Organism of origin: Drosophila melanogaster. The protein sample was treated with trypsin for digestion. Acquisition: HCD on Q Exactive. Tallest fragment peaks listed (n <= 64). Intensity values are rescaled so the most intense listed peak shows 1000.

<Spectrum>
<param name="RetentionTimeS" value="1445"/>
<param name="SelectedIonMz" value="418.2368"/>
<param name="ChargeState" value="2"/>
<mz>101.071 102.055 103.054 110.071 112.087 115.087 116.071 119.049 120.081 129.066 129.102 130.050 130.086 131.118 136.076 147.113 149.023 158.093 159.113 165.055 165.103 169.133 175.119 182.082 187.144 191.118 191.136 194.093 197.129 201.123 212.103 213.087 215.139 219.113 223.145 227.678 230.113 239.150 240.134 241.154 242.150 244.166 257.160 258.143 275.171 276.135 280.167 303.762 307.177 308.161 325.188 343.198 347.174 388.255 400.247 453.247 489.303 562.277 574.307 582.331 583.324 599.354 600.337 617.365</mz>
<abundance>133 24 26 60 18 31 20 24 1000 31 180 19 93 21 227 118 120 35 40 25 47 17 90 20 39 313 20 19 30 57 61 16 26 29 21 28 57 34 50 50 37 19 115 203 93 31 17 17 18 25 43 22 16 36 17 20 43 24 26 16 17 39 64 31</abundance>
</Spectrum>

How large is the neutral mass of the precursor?
It comes to 834.459 Da, via (m/z − 1.00728) × 2.

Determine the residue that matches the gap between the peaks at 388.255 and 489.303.
Subtraction gives 101.048, which matches the residue mass of threonine (T) (101.048).

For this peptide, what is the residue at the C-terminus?
Lysine (K)

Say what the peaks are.
147.11 y1 | 275.17 y2 | 388.26 y3 | 489.30 y4 | 617.37 y5 | 219.11 b2 | 347.17 b3 | 129.10 y1-H2O | 130.09 y1-NH3 | 257.16 y2-H2O | 258.14 y2-NH3 | 599.35 y5-H2O | 600.34 y5-NH3 | 191.12 a2 | 187.14 internal-TI-CO | 197.13 internal-TI-H2O | 212.10 internal-QT-H2O | 215.14 internal-TI | 230.11 internal-QT | 242.15 internal-IQ | 276.14 internal-FQ | 325.19 internal-QTI-H2O | 343.20 internal-QTI | 101.07 imm Q | 120.08 imm F

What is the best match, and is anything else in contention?
AFQTIQK, 0.99

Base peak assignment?
Ion imm F is the peak at m/z 120.081: the immonium ion of phenylalanine.